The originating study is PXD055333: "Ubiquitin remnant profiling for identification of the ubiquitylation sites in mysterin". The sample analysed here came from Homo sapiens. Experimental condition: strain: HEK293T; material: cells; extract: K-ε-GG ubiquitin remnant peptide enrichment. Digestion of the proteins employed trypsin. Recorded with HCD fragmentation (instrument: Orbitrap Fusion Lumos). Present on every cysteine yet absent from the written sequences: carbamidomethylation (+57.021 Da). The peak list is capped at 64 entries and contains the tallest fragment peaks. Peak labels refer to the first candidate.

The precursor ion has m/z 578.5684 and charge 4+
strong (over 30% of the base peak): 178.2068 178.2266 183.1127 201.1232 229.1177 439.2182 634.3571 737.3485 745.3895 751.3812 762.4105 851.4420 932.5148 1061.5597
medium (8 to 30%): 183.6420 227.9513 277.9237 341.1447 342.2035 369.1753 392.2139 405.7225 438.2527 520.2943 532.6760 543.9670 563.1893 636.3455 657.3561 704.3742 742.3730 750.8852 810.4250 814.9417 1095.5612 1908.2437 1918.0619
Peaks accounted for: y4+ = 392.21; y5+ +K[GG] = 634.36; y6+ +Q = 762.41; y7++ +I = 438.25; y8+ +G = 932.51; y9+ +E = 1061.56; y13++ = 750.89; y14++ +K = 814.94; y17+++ +DLL = 657.36; b2+ +EV = 229.12; b3+ +I = 342.20; y6-NH3+ = 745.39; y13-NH3++ = 742.37; b4-H2O+ = 439.22; a2+ = 201.12; int PDQ = 341.14; y13++ 13C = 751.38
Candidate peptides:
1) EVIDLLKPDQVEGIQK[GG]SGTK (99%)
Formula: C100H171N27O35; Theoretical neutral mass: 2310.2431 Da; Precursor mass error: +0.6 ppm; Bonds covered: 10 of 19; From protein: Kinectin (KTN1, Q86UP2); Position in protein: 250-269; Neutral mass: 2310.244 Da; Order taken from the database: E1-V2, D4-L6, P8-V11, S17-K20